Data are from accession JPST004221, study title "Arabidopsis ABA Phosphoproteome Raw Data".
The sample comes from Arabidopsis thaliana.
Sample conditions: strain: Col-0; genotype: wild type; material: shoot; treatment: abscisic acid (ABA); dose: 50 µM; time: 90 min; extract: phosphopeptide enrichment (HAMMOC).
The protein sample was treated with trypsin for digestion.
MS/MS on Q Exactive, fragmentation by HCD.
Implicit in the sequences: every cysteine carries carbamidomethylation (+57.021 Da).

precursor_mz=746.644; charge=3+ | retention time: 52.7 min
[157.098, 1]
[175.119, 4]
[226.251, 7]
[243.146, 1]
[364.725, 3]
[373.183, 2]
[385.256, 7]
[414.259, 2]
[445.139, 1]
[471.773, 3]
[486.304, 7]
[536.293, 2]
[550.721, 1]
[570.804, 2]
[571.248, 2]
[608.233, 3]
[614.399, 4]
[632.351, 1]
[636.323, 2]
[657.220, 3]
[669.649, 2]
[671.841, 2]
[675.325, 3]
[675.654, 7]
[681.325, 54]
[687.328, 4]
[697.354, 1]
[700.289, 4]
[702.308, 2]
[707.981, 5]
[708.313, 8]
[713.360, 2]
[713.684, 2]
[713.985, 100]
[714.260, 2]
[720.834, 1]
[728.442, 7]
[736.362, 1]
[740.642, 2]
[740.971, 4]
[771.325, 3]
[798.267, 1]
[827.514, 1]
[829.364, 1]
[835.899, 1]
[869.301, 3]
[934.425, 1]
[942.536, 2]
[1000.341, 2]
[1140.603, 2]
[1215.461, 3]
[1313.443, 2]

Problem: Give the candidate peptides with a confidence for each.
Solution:
#1 RTDES(+79.97)EAMS(+79.97)EDVNKTPLR: probable, 95%

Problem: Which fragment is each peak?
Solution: 175.119 is y1, 385.256 is y3, 486.304 is y4, 614.399 is y5, 728.442 is y6, 364.725 is y6^2+, 827.514 is y7, 414.259 is y7^2+, 942.536 is y8, 471.773 is y8^2+, 536.293 is y9^2+, 720.834 is y12^2+, 373.183 is b3, 798.267 is b6, 869.301 is b7, 1000.341 is b8, 1140.603 is y10-98, 570.804 is y10-98^2+, 636.323 is y11-98^2+, 671.841 is y12-98^2+, 736.362 is y13-98^2+, 571.248 is b5-98, 700.289 is b6-98, 771.325 is b7-98, 1313.443 is b11-98, 657.220 is b11-98^2+, 713.985 is prec-98^3+, 740.642 is prec-18^3+, 740.971 is prec-17^3+, 243.146 is int(NK)